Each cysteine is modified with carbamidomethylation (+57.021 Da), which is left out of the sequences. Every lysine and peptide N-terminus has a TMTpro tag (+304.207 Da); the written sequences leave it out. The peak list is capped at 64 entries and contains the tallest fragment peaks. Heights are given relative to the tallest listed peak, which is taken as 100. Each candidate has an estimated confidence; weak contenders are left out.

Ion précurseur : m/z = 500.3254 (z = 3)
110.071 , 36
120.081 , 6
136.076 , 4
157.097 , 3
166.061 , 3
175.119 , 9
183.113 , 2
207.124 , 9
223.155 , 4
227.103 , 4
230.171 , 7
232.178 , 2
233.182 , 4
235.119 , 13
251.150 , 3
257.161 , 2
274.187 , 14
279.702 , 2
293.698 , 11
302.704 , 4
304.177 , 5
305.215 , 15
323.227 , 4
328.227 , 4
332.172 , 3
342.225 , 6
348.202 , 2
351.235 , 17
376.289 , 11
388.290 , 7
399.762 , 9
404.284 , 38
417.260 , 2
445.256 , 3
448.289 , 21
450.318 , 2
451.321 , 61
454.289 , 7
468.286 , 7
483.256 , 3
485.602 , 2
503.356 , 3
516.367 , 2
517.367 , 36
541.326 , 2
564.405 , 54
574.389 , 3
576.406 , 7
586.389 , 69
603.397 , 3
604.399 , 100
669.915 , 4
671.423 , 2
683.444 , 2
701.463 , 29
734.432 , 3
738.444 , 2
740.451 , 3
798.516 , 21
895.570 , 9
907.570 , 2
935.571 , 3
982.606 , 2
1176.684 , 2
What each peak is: H immonium = 110.07; PH-CO internal = 207.12; HI-CO internal = 223.16; PH internal = 235.12; HI internal = 251.15; intact tag = 305.22; PPH internal = 332.17; PHI internal = 348.20; y3²⁺ = 351.24; a1 = 376.29; y4²⁺ = 399.76; b1 = 404.28; PPHI internal = 445.26; y5²⁺ = 448.29; y1 = 451.32; b6²⁺ = 468.29; b2 = 517.37; y2 = 564.41; a3 = 576.41; b3-H2O = 586.39; b3 = 604.40; b4-H2O = 683.44; y5 = 895.57; a6 = 907.57; b6 = 935.57; y6 = 982.61
Top candidate: VLSPPHIK 99%
Elemental formula: C58[13C]14H121N13[15N]4O16; Precursor error: +1.0 ppm; From protein: Ubiquitin-associated protein 1 (UBAP1, Q9NZ09); Position in protein: 144-151

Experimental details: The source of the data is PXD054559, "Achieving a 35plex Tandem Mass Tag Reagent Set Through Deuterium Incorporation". Sample source (organism): Homo sapiens. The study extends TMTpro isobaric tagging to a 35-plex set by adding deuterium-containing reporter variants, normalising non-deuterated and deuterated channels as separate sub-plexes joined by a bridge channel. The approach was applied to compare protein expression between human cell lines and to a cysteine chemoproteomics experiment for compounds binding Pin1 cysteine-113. Recorded for this sample: material: cells. Protease used: trypsin. MS/MS fragmentation: HCD.